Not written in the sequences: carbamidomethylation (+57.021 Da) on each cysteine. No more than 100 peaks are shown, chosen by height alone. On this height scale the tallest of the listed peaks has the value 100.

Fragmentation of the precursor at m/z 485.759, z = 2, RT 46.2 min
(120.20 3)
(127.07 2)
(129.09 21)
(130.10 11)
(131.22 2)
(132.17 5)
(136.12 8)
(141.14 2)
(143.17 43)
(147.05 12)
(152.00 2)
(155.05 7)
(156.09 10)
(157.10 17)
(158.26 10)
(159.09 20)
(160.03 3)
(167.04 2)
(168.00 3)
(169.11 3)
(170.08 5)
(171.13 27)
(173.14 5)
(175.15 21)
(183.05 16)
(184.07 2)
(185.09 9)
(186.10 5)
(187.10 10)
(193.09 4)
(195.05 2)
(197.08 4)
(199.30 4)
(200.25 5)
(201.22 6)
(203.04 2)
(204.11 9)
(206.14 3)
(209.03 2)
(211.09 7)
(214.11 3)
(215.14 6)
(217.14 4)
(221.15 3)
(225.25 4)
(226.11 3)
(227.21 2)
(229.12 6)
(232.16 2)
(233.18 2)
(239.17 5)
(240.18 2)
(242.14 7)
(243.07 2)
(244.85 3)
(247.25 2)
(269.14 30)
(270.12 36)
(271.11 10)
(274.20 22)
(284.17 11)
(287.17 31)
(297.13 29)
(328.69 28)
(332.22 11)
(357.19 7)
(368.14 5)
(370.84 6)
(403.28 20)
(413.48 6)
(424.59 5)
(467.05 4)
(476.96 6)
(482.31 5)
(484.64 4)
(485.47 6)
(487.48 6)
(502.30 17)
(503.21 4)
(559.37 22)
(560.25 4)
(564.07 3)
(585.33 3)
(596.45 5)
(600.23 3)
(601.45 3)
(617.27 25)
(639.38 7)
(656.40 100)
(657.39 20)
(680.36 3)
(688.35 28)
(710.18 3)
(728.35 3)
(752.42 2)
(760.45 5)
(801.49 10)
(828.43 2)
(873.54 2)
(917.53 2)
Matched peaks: 175.15: y1 +R, 274.20: y2 +V, 403.28: y3 +E, 502.30: y4 +V, 559.37: y5 +G, 656.40: y6 +P, 328.69: y6++, 157.10: y1-H2O, 639.38: y6-NH3, 297.13: b2-H2O, 680.36: b6-NH3, 287.17: a2, 159.09: imm. W, 503.21: y4 13C, 560.25: y5 13C, 657.39: y6 13C
Putative IDs:
  QWPGVEVR, 99%
Modified residues: none
Formula: C44H67N13O12
Explained intensity: 38%
Bonds covered: 6 of 7
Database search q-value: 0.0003
Protein: Cobalamin biosynthesis protein cobIJ (MSMEG_3873, A0QZ26)

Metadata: Material from Mycolicibacterium smegmatis was analysed. Recorded for this sample: material: whole cells; medium: Middlebrook 7H9; time: mid-exponential phase (OD600 0.8); genotype: nagA deletion mutant. Proteolysis: trypsin. The peptides were measured on Orbitrap Fusion. Expect fragment mass errors of up to 0.5 m/z.